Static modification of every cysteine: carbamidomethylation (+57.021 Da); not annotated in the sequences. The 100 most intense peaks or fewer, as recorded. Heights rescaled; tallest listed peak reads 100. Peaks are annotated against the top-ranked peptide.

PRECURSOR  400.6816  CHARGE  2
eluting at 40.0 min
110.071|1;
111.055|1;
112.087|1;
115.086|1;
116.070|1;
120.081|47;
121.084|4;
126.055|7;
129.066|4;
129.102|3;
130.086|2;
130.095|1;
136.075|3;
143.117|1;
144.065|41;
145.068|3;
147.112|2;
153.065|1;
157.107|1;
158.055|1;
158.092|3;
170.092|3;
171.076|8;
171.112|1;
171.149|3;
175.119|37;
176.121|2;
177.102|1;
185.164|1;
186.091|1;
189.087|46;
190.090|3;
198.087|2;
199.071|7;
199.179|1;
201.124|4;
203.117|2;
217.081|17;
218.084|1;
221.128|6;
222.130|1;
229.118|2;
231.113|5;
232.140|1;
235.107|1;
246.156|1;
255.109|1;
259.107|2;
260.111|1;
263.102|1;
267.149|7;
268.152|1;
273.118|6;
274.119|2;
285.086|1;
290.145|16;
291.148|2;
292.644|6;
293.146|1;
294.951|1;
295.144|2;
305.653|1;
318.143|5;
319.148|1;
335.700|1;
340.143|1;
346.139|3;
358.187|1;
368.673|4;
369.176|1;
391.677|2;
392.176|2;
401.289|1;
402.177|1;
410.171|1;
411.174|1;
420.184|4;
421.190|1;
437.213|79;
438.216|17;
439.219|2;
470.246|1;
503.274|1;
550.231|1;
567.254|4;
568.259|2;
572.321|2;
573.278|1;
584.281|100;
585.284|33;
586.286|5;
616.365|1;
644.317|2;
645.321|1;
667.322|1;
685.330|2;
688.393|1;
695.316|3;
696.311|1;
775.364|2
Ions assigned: 175.119 = y1, 290.145 = y2, 437.213 = y3, 584.281 = y4, 292.644 = y4 2+, 685.330 = y5, 217.081 = b2, 157.107 = y1-H2O, 158.092 = y1-NH3, 273.118 = y2-NH3, 420.184 = y3-NH3, 567.254 = y4-NH3, 667.322 = y5-H2O, 199.071 = b2-H2O, 346.139 = b3-H2O, 189.087 = a2, 391.677 = precursor-H2O 2+, 235.107 = FD-CO internal, 263.102 = FD internal, 267.149 = FF-CO internal, 295.144 = FF internal, 410.171 = FFD internal, 112.087 = immonium R-NH3, 120.081 = immonium F, 121.084 = immonium F iso1, 176.121 = y1 iso1, 190.090 = a2 iso1, 218.084 = b2 iso1, 268.152 = FF-CO internal iso1, 274.119 = y2-NH3 iso1, 291.148 = y2 iso1, 293.146 = y4 2+ iso1, 392.176 = precursor-H2O 2+ iso1, 421.190 = y3-NH3 iso1, 438.216 = y3 iso1, 439.219 = y3 iso2, 568.259 = y4-NH3 iso1, 585.284 = y4 iso1, 586.286 = y4 iso2
Proposed sequence: DTFFDR 0.99
PTMs: none; Calculated monoisotopic mass: 799.3501 Da; Share of listed intensity explained: 76%; Bond coverage: 5 of 5; Protein: DNA-directed RNA polymerase III subunit RPC1 (POLR3A, O14802); Organism: Homo sapiens

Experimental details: The sample is from Homo sapiens. Digestion of the proteins employed trypsin. How were the ions fragmented? By HCD.